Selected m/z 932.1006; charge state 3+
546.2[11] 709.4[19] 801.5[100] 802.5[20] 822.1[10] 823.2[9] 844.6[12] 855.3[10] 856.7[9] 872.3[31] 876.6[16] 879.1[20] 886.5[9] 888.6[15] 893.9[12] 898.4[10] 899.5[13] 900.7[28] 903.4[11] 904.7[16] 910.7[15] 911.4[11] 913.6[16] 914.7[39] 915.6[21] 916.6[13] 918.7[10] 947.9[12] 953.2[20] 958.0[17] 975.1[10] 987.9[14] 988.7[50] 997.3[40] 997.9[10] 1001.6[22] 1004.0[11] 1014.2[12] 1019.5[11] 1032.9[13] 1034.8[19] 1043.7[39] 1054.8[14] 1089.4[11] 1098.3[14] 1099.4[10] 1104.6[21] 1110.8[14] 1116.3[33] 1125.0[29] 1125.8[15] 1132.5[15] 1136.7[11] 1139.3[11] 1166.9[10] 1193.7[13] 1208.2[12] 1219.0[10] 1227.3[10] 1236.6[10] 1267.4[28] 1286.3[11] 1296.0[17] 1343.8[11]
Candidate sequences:
  (-17.03)-QTEGFYYFIQFDAEATVPAELESR	90%
Formula: C129H180N28O42
Monoisotopic mass: 2793.2810 Da
Error: -0.4 ppm
Share of listed intensity explained: 45%
Bonds covered: 10 of 23
Taxon: Butyrivibrio fibrisolvens
Order not shown by the fragments: Q1-E3, G4-F5, Q10-A15, P18-E22, S23-R24
Marked peaks:
801.5 → y7
988.7 → b17-H2O^2+
997.3 → b17^2+
1043.7 → y18^2+
1116.3 → y19-H2O^2+
872.3 → b7
1125.0 → y19^2+
1267.4 → b22^2+
900.7 → y8
1001.6 → y9
802.5 → y7 13C
709.4 → b6
1132.5 → b9
888.6 → y16^2+ or b15-H2O^2+
1193.7 → b21-H2O^2+
947.9 → b16^2+
1019.5 → b8
1227.3 → y21^2+

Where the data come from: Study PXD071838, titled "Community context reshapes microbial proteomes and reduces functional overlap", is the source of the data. The sample was digested using trypsin. Fragmentation type: CID. Fragment tolerance: 0.5 m/z.